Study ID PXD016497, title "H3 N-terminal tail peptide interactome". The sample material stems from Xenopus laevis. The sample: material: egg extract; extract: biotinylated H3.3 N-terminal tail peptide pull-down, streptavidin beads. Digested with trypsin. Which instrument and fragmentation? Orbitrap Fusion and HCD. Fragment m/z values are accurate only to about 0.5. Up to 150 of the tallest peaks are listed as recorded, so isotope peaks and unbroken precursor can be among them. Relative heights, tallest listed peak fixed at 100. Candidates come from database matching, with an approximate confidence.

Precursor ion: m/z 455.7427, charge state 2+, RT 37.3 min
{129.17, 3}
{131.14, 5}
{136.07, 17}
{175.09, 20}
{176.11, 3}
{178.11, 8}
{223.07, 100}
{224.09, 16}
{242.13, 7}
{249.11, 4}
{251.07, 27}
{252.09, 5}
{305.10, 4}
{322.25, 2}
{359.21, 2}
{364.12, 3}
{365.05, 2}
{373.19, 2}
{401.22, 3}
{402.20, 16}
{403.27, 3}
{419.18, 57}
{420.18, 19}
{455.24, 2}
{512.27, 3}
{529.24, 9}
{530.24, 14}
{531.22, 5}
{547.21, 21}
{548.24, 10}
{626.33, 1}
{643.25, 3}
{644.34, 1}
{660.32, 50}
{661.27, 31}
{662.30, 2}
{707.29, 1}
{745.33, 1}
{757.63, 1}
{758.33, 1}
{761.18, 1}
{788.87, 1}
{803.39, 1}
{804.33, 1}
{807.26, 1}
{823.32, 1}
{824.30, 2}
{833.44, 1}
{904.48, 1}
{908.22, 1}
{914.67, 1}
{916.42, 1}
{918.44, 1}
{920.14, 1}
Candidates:
* SYLQPFR (0.99)
Calculated monoisotopic mass: 909.4709 Da
Error: -0.0 ppm
Share of listed intensity explained: 79%
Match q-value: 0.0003
Observed mass: 909.471 Da
Marked peaks:
- 175.09: y1
- 322.25: y2
- 419.18: y3
- 547.21: y4
- 660.32: y5
- 251.07: b2
- 364.12: b3
- 305.10: y2-NH3
- 401.22: y3-H2O
- 402.20: y3-NH3
- 529.24: y4-H2O
- 530.24: y4-NH3
- 643.25: y5-NH3
- 223.07: a2
- 136.07: immonium Y
- 403.27: y3-NH3 13C
- 420.18: y3 13C
- 531.22: y4-NH3 13C
- 548.24: y4 13C
- 644.34: y5-NH3 13C